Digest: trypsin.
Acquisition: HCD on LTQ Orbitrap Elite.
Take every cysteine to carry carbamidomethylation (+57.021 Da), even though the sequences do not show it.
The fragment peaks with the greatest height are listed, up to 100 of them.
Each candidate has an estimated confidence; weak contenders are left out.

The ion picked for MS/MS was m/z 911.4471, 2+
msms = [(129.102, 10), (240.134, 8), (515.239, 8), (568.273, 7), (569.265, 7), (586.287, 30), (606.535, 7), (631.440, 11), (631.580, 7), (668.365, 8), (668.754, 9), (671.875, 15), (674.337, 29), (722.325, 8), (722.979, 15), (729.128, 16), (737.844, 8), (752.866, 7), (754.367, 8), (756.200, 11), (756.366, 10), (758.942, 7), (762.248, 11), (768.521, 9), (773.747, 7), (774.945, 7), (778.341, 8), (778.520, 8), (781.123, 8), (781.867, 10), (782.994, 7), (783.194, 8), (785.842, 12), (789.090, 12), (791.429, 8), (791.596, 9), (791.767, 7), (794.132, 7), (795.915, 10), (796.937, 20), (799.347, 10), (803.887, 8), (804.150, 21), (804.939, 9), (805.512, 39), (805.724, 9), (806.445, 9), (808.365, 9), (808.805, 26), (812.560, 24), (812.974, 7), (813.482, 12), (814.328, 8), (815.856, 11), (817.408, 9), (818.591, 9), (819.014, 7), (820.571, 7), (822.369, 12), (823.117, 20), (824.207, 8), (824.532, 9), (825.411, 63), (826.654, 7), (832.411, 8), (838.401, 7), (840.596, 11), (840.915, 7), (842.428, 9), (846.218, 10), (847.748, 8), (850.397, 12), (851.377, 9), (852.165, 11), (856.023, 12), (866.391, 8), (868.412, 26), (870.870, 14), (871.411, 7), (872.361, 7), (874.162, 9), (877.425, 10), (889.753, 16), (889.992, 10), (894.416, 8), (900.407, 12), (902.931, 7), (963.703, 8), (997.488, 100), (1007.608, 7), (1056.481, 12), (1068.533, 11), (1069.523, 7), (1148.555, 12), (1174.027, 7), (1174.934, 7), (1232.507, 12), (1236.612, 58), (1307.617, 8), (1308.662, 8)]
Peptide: KQEEAPAAPPEPTAEEK (fairly high, 90%)
Molecular formula: C78H124N20O30 | Precursor error: +0.2 ppm | Cleavages seen: 6 of 16 | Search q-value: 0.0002 | Precursor neutral mass: 1820.880 Da
Marked peaks:
y1-H2O 129.102
b2-NH3 240.134
b4 515.239
b5-H2O 568.273
b5-NH3 569.265
b5 586.287
y6 674.337
b7 754.367
b8 825.411
b16++ 838.401
p-NH3++ 902.931
y9 997.488
y10 1068.533
b11 1148.555
y12 1236.612